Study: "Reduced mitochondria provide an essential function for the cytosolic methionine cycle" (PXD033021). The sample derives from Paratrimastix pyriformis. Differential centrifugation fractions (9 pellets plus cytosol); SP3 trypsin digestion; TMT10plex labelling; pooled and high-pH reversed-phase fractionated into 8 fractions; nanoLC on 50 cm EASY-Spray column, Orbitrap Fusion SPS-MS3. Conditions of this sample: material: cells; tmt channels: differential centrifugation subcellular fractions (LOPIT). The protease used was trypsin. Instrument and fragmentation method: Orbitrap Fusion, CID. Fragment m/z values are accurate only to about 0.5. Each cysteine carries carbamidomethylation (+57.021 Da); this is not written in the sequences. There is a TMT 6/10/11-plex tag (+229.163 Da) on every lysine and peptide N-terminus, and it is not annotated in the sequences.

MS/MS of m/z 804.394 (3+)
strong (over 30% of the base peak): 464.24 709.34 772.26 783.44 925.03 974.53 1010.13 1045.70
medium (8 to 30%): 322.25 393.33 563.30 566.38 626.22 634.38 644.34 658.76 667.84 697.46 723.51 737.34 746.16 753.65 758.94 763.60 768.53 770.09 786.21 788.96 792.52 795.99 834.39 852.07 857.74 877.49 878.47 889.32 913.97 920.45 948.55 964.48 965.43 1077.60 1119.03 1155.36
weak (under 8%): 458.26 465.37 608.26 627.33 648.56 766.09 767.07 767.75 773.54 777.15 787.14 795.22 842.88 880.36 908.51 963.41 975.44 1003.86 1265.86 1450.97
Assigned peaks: 322.25 = y2 +FR; 464.24 = y4 +AA; 563.30 = y5 +V; 634.38 = y6 +A; 877.49 = y8 +DQ; 948.55 = y9 +A; 1077.60 = y10 +E; 852.07 = y16++; 709.34 = b5; 920.45 = b7 +PN; 667.84 = b11++; 889.32 = b15++; 925.03 = b16++ +A; 974.53 = b17++ +V; 1045.70 = b19++ +AA; 1119.03 = b20++ +F; 737.34 = y14-H2O++; 842.88 = y16-H2O++; 658.76 = b11-H2O++; 723.51 = b12-H2O++; 758.94 = b13-H2O++; 880.36 = b15-H2O++; 965.43 = b17-H2O++; 393.33 = y3 or b1; 1010.13 = y20++ or b18++; 465.37 = y4 13C; 878.47 = y8 13C
Match: YSGATPNPTDTEADQAVAAFR [0.99]
Calculated monoisotopic mass: 2410.1604 Da | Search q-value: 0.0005 | Measured neutral mass: 2410.160 Da | Cleavage: one end was not made by the enzyme | Residues whose order the peaks leave open: Y1-T5, P6-N7, P8-T11, D14-Q15